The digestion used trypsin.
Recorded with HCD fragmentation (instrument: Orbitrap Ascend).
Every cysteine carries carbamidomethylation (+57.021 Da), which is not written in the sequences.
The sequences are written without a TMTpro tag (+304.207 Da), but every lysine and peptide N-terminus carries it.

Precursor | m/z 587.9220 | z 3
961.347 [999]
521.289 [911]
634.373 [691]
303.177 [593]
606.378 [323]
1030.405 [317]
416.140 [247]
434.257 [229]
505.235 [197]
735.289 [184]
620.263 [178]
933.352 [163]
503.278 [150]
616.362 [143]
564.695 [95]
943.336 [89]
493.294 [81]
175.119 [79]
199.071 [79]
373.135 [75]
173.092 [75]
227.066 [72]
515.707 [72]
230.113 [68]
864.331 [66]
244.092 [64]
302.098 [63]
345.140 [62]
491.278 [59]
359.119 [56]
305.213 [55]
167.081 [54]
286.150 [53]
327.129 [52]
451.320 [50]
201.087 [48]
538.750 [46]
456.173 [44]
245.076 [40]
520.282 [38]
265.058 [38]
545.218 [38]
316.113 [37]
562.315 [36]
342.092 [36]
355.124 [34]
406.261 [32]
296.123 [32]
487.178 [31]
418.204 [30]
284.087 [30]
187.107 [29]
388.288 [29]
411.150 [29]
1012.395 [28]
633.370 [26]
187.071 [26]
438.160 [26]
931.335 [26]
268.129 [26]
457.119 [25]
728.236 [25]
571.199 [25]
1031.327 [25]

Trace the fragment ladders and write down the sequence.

Precursor at m/z 587.9220 and 3+, hence neutral mass 1760.744 Da.

The y series goes from the C-terminus, and its starting value is water plus a proton (19.018):
y1 175.119: +156.101 = R
y2 303.177: +128.058 = Q
y3 418.204: +115.027 = D
y4 505.235: +87.031 = S
y5 620.263: +115.028 = D
y6 735.289: +115.026 = D
y7 864.331: +129.042 = E
y8 1031.327: +166.996 = S(+79.97)
Delta mass, final y ion to intact peptide (MH+): 730.42 = an unread stretch

b ladder (N-terminus first), start = proton (1.007):
b1 434.257: +433.250 = E with the terminal +304.21
b2 521.289: +87.032 = S
b3 634.373: +113.084 = L/I

The complement of y 1031.327 lies 97.06 from b 634.373: P

The matched sequence, ESLPS[+79.9663]EDDSDQR, has a theoretical mass of 1760.743 Da. Caveat: nothing in these steps tells L from I.

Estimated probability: 99%
Ions assigned: 175.119 (y1) | 227.066 (internal-ED-H2O) | 244.092 (internal-DQ) | 245.076 (internal-ED) | 265.058 (internal-PS[+79.9663]) | 286.150 (y2-NH3) | 303.177 (y2) | 305.213 (intact tag) | 406.261 (a1) | 418.204 (y3) | 434.257 (b1) | 493.294 (a2) | 503.278 (b2-H2O) | 505.235 (y4) | 515.707 (y9-H3PO4++) | 521.289 (b2) | 564.695 (y9++) | 606.378 (a3) | 616.362 (b3-H2O) | 620.263 (y5) | 634.373 (b3) | 735.289 (y6) | 864.331 (y7) | 933.352 (y8-H3PO4) | 1030.405 (y9-H3PO4) | 1031.327 (y8)